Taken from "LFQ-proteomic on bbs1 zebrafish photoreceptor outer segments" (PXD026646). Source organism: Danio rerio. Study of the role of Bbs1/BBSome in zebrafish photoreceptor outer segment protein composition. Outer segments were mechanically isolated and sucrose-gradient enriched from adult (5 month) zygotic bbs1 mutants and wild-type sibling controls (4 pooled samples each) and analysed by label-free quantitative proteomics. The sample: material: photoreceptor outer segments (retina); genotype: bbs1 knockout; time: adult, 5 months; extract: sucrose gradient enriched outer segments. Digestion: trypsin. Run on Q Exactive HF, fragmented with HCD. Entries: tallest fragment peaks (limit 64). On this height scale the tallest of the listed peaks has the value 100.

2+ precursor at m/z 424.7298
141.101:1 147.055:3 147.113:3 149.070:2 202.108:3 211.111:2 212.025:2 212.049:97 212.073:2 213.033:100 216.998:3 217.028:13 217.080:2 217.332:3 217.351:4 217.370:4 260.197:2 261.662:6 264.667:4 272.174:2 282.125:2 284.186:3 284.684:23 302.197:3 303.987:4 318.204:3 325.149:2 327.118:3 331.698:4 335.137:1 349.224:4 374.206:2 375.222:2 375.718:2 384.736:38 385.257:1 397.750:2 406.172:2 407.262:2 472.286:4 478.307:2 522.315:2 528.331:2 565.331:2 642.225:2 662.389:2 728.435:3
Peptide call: EGPSAFLK
Certainty: 0.90
Other contenders: none in contention
PTMs: none; Calculated monoisotopic mass: 847.4440 Da; Precursor error: +1.3 ppm; Share of listed intensity explained: 4%; Cleavages seen: 6 of 7; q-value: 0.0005; Stretches of unproven order: E1-G2
Marked peaks:
141.101 1 ?
147.055 3 ?
147.113 3 y1
149.070 2 ?
202.108 3 ?
211.111 2 ?
212.025 2 ?
212.049 97 ?
212.073 2 ?
213.033 100 ?
216.998 3 ?
217.028 13 ?
217.080 2 ?
217.332 3 ?
217.351 4 ?
217.370 4 ?
260.197 2 y2
261.662 6 ?
264.667 4 ?
272.174 2 ?
282.125 2 ?
284.186 3 ?
284.684 23 ?
302.197 3 ?
303.987 4 ?
318.204 3 ?
325.149 2 ?
327.118 3 ?
331.698 4 y6²⁺
335.137 1 ?
349.224 4 ?
374.206 2 ?
375.222 2 ?
375.718 2 ?
384.736 38 ?
385.257 1 ?
397.750 2 ?
406.172 2 ?
407.262 2 y3
472.286 4 ?
478.307 2 y4
522.315 2 ?
528.331 2 ?
565.331 2 y5
642.225 2 ?
662.389 2 y6
728.435 3 ?